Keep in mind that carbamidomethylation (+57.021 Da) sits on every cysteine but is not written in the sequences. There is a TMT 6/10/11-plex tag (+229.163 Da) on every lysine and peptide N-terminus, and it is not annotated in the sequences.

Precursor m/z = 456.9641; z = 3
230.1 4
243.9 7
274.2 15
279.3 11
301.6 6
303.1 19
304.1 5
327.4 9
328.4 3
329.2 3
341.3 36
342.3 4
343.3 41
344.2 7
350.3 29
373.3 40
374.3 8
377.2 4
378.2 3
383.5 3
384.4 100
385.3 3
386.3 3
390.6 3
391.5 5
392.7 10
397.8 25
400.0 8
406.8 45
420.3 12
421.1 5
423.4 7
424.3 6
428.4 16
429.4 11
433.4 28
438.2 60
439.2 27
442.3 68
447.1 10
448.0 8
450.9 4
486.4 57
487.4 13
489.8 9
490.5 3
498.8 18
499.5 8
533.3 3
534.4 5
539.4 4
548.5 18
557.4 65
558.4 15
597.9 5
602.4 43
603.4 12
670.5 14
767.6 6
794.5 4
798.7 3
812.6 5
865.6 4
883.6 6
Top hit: TLGTPIAIVVR (0.99)
Monoisotopic mass: 1367.8703 Da
Bond coverage: 7 of 10
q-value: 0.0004
Protein: Chorismate synthase (aroC, Q31RS5)
Position in protein: 75-85
Observed mass: 1367.870 Da
Order not shown by the fragments: T1-T4
Fragment annotation:
230.1 4 unassigned
243.9 7 unassigned
274.2 15 y2
279.3 11 y5 2+
301.6 6 unassigned
303.1 19 unassigned
304.1 5 unassigned
327.4 9 unassigned
328.4 3 unassigned
329.2 3 unassigned
341.3 36 b5-H2O 2+
342.3 4 unassigned
343.3 41 unassigned
344.2 7 unassigned
350.3 29 b5 2+
373.3 40 y3
374.3 8 y3 isotope
377.2 4 unassigned
378.2 3 unassigned
383.5 3 unassigned
384.4 100 y7 2+
385.3 3 unassigned
386.3 3 unassigned
390.6 3 unassigned
391.5 5 unassigned
392.7 10 unassigned
397.8 25 b6-H2O 2+
400.0 8 unassigned
406.8 45 b6 2+
420.3 12 unassigned
421.1 5 unassigned
423.4 7 unassigned
424.3 6 unassigned
428.4 16 unassigned
429.4 11 unassigned
433.4 28 b7-H2O 2+
438.2 60 unassigned
439.2 27 unassigned
442.3 68 b7 2+
447.1 10 unassigned
448.0 8 unassigned
450.9 4 unassigned
486.4 57 y4
487.4 13 y4 isotope
489.8 9 b8-H2O 2+
490.5 3 unassigned
498.8 18 b8 2+
499.5 8 unassigned
533.3 3 unassigned
534.4 5 unassigned
539.4 4 unassigned
548.5 18 b9 2+
557.4 65 y5
558.4 15 y5 isotope
597.9 5 b10 2+
602.4 43 b4
603.4 12 b4 isotope
670.5 14 y6
767.6 6 y7
794.5 4 b6-H2O
798.7 3 unassigned
812.6 5 b6
865.6 4 b7-H2O
883.6 6 b7

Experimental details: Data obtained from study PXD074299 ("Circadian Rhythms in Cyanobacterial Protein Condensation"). Material from Synechococcus elongatus PCC 7942 = FACHB-805 was analysed. Experimental condition: strain: PCC 7942; time: dusk; extract: soluble supernatant fraction. Cleaved with trypsin. Which instrument and fragmentation? Orbitrap Fusion Lumos and CID. The fragment scans are low resolution (about ±0.5 m/z).